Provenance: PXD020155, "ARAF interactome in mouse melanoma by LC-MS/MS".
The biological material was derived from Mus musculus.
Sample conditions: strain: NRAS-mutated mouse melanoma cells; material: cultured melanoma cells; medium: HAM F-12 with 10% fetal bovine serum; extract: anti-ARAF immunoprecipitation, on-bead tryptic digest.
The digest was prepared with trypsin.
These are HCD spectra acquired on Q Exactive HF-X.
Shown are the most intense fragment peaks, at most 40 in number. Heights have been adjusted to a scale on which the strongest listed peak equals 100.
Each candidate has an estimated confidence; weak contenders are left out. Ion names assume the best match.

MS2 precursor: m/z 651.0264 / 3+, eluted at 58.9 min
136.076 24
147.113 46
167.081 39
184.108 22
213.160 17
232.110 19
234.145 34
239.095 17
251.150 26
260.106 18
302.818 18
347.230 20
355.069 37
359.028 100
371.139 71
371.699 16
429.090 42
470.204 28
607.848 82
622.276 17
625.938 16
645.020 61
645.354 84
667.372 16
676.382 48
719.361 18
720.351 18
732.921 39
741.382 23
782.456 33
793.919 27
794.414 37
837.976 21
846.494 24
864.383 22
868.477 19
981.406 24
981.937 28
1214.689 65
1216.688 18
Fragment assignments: 147.113 is y1 +K | 234.145 is y2 +S | 347.230 is y3 +L | 1214.689 is y11 | 607.848 is y11^2 | 676.382 is y12^2 +H | 732.921 is y13^2 +L | 782.456 is y14^2 +V | 846.494 is y15^2 +Q | 260.106 is b2 +QM | 667.372 is y12-H2O^2 | 837.976 is y15-NH3^2 | 371.139 is b3-NH3 | 470.204 is b4-NH3 | 719.361 is b6-H2O | 720.351 is b6-NH3 | 793.919 is b14-H2O^2 | 794.414 is b14-NH3^2 | 232.110 is a2 | 645.020 is parent-H2O^3 | 645.354 is parent-NH3^3 | 213.160 is VL internal | 251.150 is LH internal
Likeliest peptide: QMQVLHPAARMLVELSK
Confidence in the match: 99%
Could also be: none close
Modified residues: none
Calculated mass: 1950.0543 Da
Mass error: +1.6 ppm
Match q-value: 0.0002
Observed mass: 1950.057 Da
Residues whose order the peaks leave open: Q1-M2, P7-E14